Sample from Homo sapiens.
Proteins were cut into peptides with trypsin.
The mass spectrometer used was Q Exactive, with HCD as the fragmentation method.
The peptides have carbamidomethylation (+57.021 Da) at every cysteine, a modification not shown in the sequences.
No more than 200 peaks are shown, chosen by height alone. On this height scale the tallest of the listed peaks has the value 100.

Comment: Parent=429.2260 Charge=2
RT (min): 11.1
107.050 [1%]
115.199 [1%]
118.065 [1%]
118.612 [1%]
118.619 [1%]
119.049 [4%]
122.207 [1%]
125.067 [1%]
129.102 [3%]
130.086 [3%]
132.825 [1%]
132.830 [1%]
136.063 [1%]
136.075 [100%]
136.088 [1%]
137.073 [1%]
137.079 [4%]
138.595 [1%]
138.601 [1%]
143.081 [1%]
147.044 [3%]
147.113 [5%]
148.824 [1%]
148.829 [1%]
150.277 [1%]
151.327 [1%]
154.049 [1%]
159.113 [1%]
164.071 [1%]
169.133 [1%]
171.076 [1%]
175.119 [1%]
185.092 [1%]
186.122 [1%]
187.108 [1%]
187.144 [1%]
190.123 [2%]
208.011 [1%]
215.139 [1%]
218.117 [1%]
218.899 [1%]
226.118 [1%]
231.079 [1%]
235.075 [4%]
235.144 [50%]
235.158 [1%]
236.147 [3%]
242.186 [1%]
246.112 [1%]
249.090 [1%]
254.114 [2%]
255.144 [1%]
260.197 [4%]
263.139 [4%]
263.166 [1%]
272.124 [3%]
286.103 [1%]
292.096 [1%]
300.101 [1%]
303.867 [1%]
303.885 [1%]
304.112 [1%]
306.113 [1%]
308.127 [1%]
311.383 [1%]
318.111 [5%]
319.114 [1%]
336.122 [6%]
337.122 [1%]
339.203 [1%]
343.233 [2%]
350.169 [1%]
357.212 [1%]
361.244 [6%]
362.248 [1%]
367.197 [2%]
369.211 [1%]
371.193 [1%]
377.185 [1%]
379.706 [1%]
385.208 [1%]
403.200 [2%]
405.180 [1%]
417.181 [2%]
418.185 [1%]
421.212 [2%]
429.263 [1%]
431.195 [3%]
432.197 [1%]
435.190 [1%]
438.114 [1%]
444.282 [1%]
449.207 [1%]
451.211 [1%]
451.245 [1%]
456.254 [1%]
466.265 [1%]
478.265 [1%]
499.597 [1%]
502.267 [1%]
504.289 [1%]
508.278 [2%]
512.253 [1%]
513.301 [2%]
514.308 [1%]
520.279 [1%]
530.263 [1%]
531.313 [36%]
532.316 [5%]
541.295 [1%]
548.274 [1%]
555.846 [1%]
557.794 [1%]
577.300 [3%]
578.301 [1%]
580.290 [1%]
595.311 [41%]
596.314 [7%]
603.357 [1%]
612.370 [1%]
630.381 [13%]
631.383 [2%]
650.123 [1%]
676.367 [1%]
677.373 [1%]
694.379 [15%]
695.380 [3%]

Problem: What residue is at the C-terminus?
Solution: Lysine, written K.

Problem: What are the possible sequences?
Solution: YVSM(ox)TIK
Reliability: 0.99

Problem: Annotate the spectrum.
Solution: Imm-Y at 136.075; a2 at 235.144; y5 at 595.311; y5-CH4SO at 531.313; y6 at 694.379; y6-CH4SO at 630.381; y5 iso1 at 596.314; y3 at 361.244; internal-SM(ox)T at 336.122; internal-SM(ox)T-H2O at 318.111; y5-CH4SO iso1 at 532.316; y1 at 147.113; internal-SM(ox) at 235.075; b2 at 263.139; y2 at 260.197; Imm-Y iso1 at 137.079; a2 iso1 at 236.147; y1-H2O at 129.102; y1-NH3 at 130.086; y6 iso1 at 695.380; y5-H2O at 577.300; y6-CH4SO iso1 at 631.383; y3-H2O at 343.233; y4 at 508.278; y6-H2O at 676.367; y4-CH4SO at 444.282; internal-SM(ox)TI at 449.207; internal-TI-CO at 187.144; internal-VSM(ox)T at 435.190; internal-TI at 215.139; y3 iso1 at 362.248; y2-H2O at 242.186; y6-H2O iso1 at 677.373; b3 at 350.169; internal-M(ox)T at 249.090; internal-VS at 187.108; y5-H2O iso1 at 578.301; internal-SM(ox)T-H2O iso1 at 319.114; internal-SM(ox)T iso1 at 337.122; internal-M(ox)T-H2O at 231.079; internal-VS-CO at 159.113

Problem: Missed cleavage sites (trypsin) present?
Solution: None were missed.

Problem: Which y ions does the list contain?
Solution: y1, y2, y3, y4, y5 and y6.

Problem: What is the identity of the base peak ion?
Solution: m/z 136.075: Imm-Y, the immonium ion of tyrosine.

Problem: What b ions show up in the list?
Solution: b2 and b3.